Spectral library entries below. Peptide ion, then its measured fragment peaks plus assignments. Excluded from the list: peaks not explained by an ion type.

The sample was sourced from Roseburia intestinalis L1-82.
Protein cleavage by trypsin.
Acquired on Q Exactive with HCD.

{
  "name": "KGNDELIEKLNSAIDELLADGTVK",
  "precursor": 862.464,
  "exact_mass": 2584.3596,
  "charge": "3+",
  "moz": [185.128, 186.124, 199.180, 201.123, 202.082, 215.139, 227.175, 228.134, 229.118, 240.134, 243.134, 245.076, 246.181, 258.144, 273.119, 358.160, 386.239, 404.250, 415.194, 471.245, 519.277, 544.237, 561.809, 570.817, 590.314, 619.324, 627.837, 629.320, 657.318, 703.397, 706.871, 742.407, 770.403, 816.484, 820.927, 821.426, 899.443, 941.990, 942.494, 945.526, 1027.539, 1060.551, 1140.621, 1173.636, 1244.674, 1331.702, 1445.747],
  "I": [140, 177, 253, 300, 195, 268, 176, 221, 229, 482, 297, 242, 280, 190, 156, 301, 124, 879, 282, 140, 369, 174, 247, 219, 569, 138, 183, 120, 542, 541, 166, 138, 743, 271, 167, 203, 598, 125, 165, 433, 218, 1000, 136, 497, 287, 328, 390],
  "annotation": ["internal-AI", "b_2", "internal-LI-CO", "internal-TV", "internal-NS", "internal-EL-CO", "internal-LI", "internal-LN", "internal-ID", "internal-EK-H2O", "internal-EL", "internal-DE", "y_2", "internal-EK", "internal-NSA", "internal-DEL", "y_4-H2O", "y_4", "b_4", "internal-DELI", "y_5", "b_5", "b_10-H2O++", "b_10++", "y_6", "b_11-NH3++", "b_11++", "a_6", "b_6", "y_7", "b_13++", "a_7", "b_7", "y_8", "b_15++", "b_15++ isotope", "b_8", "b_17++", "b_17++ isotope", "y_9", "b_9", "y_10", "b_10", "y_11", "y_12", "y_13", "y_14"]
}
Chance of being right: 99%

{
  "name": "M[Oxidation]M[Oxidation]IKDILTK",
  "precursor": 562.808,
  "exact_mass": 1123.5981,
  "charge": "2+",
  "moz": [84.081, 86.097, 101.108, 129.102, 130.086, 147.113, 230.150, 231.080, 248.160, 295.078, 344.163, 361.245, 408.162, 415.771, 470.297, 474.329, 489.289, 530.807, 571.344, 587.284, 589.353, 651.284, 700.368, 717.451, 764.364, 813.454, 830.533, 877.448, 914.498],
  "I": [823, 859, 75, 1000, 415, 779, 193, 199, 677, 240, 158, 109, 119, 43, 62, 128, 76, 986, 40, 107, 103, 83, 63, 175, 86, 99, 168, 51, 47],
  "annotation": ["immonium K-NH3", "immonium L/I", "immonium K", "y_1-H2O", "y_1-NH3", "y_1", "y_2-H2O", "b_2-CH4SO", "y_2", "b_2", "b_3-CH4SO", "y_3", "b_3", "y_7++", "internal-IKDI", "y_4", "y_8++", "prec-CH4SO++", "y_5-H2O", "b_5-CH4SO", "y_5", "b_5", "b_6-CH4SO", "y_6", "b_6", "b_7-CH4SO", "y_7", "b_7", "b_8-CH4SO"]
}
Chance of being right: 99%

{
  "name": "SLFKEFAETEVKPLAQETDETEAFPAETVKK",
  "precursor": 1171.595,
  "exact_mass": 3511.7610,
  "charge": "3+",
  "moz": [275.207, 276.170, 282.181, 298.139, 303.170, 348.191, 374.276, 399.187, 405.212, 410.239, 410.276, 475.323, 476.250, 476.287, 498.256, 539.283, 587.319, 604.366, 605.330, 626.351, 752.402, 772.455, 823.436, 919.524, 952.475, 990.562, 1052.527, 1082.541, 1116.575, 1119.606, 1164.555, 1166.110, 1182.567, 1220.653, 1263.626, 1281.152, 1281.643, 1297.634, 1345.671, 1349.695, 1371.163, 1381.193, 1381.693, 1409.734, 1446.718, 1454.727, 1464.722, 1519.248, 1565.768, 1694.813, 1805.848, 1822.867, 1893.909, 2104.047],
  "I": [299, 615, 103, 201, 94, 235, 91, 160, 147, 116, 101, 235, 81, 112, 110, 104, 254, 103, 479, 119, 255, 1000, 180, 295, 186, 295, 283, 110, 159, 189, 71, 86, 210, 263, 118, 118, 491, 78, 109, 213, 94, 158, 293, 148, 106, 215, 227, 204, 275, 204, 98, 109, 146, 372],
  "annotation": ["y_2", "internal-FK", "internal-PLA", "internal-PAE", "b_5++", "b_3", "y_3", "internal-PAET", "internal-FKE", "internal-PLAQ", "internal-KPLA", "y_4", "internal-KEFA", "b_4", "internal-PAETV", "internal-PLAQE", "b_5-H2O", "y_5", "b_5", "internal-PAETVK", "b_6", "y_7", "b_7", "y_8", "b_8", "y_9", "y_19++", "b_19++", "y_20++", "y_10", "b_10-H2O", "y_21++", "b_10", "y_11", "b_11-H2O", "y_23++", "b_11", "b_23++", "y_24++", "y_12", "b_24++", "y_25++", "y_25++ isotope", "b_12", "y_13-H2O", "y_26++", "y_13", "y_27++", "y_14", "y_15", "y_16-NH3", "y_16", "y_17", "y_19"]
}
Chance of being right: 99%